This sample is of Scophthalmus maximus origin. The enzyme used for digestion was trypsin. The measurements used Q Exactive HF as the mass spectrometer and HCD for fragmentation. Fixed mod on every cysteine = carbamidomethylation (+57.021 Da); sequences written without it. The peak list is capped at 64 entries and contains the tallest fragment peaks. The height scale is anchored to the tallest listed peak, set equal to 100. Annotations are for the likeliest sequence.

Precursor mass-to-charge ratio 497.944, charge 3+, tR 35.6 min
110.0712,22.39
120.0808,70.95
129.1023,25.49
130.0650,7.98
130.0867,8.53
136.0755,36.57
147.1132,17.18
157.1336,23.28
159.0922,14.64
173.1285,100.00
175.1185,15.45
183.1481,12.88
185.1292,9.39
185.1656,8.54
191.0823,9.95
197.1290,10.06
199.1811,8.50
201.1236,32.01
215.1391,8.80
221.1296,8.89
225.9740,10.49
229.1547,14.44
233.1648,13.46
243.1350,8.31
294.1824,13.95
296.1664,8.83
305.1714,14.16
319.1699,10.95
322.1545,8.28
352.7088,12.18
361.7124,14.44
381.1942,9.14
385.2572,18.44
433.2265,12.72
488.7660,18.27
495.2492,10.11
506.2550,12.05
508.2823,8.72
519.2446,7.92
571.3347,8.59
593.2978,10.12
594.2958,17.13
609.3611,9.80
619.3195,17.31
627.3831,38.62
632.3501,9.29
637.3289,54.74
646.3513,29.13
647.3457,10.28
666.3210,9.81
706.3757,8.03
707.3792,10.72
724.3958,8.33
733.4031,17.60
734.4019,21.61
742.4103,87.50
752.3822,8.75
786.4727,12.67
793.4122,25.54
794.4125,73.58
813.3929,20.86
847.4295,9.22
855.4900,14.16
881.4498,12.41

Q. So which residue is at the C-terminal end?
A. Leucine or isoleucine (L/I)

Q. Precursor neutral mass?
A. 1490.810 Da, calculated as (m/z − 1.00728) × 3.

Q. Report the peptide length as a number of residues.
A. 12 residues long.

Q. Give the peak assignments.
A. y6+ = 742.41 | b5+ = 637.33 | y5+ = 627.38 | immonium H = 110.07 | y3+ = 385.26 | b5-H2O+ = 619.32 | y2+ = 229.15 | y7+ = 855.49 | b7++ = 433.23 | b5++ = 319.17 | y5-H2O+ = 609.36 | b10++ = 632.35 | b7-H2O+ = 847.43 | b4+ = 508.28 | y6-H2O+ = 724.40

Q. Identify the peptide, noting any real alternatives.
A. KHELEIDELRPL (99%)

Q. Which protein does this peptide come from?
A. Cysteine desulfurase (SMAX5B_002787, A0A2U9BF05), residues 40 to 51; the same sequence is also encoded elsewhere (other genes: 1).

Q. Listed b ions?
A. b4, b5, b7 and b10.

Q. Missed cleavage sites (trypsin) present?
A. The missed-cleavage count is 1, with no cut after K1.